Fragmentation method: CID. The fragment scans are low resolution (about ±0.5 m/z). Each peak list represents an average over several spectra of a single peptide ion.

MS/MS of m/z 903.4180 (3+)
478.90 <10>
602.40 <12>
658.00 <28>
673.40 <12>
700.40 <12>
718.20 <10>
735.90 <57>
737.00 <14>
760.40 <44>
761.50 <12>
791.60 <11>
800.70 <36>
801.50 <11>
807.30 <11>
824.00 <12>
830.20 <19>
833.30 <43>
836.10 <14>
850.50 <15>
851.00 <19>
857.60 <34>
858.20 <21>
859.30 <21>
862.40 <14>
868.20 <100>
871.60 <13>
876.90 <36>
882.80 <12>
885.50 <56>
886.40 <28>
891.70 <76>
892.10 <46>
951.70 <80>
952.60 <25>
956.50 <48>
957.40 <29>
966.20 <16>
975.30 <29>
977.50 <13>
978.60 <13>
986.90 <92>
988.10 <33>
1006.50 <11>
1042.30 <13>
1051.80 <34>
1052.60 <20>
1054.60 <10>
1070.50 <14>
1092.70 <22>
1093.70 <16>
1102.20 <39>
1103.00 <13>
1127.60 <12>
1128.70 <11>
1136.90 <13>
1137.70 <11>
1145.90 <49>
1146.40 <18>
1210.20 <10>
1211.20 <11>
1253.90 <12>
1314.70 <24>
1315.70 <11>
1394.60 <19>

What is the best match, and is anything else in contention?
SDSESTEATSNERPFNPVSAANLER - 0.99

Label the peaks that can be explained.
478.90 = y9(2+); 602.40 = y5; 658.00 = y12(2+); 673.40 = y6; 718.20 = b7-H2O; 735.90 = y13(2+); 760.40 = y7; 761.50 = y7 isotope; 800.70 = y14(2+); 807.30 = b8; 857.60 = y15(2+); 859.30 = y8; 876.90 = b16(2+); 951.70 = y17(2+); 956.50 = y9; 957.40 = y9 isotope; 986.90 = y18(2+); 1051.80 = y19(2+); 1070.50 = y10; 1102.20 = y20(2+); 1145.90 = y21(2+); 1146.40 = b22(2+); 1210.20 = y22(2+); 1253.90 = y23(2+); 1314.70 = y12; 1315.70 = y12 isotope; 1394.60 = b13